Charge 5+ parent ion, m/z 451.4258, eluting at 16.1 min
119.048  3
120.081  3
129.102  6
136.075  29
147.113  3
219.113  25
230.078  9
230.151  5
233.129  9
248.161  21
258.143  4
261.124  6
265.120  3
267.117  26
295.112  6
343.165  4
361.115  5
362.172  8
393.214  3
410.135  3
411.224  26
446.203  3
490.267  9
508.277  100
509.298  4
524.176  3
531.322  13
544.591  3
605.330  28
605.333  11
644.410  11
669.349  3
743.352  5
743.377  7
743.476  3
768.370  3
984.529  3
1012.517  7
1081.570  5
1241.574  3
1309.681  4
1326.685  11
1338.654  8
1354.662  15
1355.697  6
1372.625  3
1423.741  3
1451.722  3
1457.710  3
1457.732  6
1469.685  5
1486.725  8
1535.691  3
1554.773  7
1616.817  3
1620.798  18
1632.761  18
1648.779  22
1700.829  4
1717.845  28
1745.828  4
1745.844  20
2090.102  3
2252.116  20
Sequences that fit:
#1 YMDNIFKEHKDNLPPYTK (confidence 99%)
Theoretical neutral mass: 2252.0936 Da
Precursor mass error: -0.4 ppm
Cleavages seen: 9 of 17
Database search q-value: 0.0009
Labelled peaks:
  508.277 y_4
  136.075 imm(Y)
  605.330 y_5
  1717.845 a_14
  411.224 y_3
  267.117 a_2
  1648.779 b_13
  248.161 y_2
  230.078 DN internal
  490.267 y_4-H2O
  233.129 PY-CO internal
  362.172 PYT internal
  261.124 PY internal
  129.102 y_1-H2O
  295.112 b_2
  230.151 y_2-H2O
  361.115 MDN internal
  1745.828 b_14
  258.143 KE internal
  147.113 y_1
  524.176 b_4
  1535.691 b_12
  393.214 y_3-H2O
  120.081 imm(F)
  265.120 YT internal
  410.135 b_3

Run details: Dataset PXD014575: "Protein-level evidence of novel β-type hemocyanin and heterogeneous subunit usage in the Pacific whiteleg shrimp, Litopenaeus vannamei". The sample is from Penaeus vannamei. Conditions of this sample: material: hemolymph. The digesting enzyme was trypsin. For these measurements the instrument was TripleTOF 5600.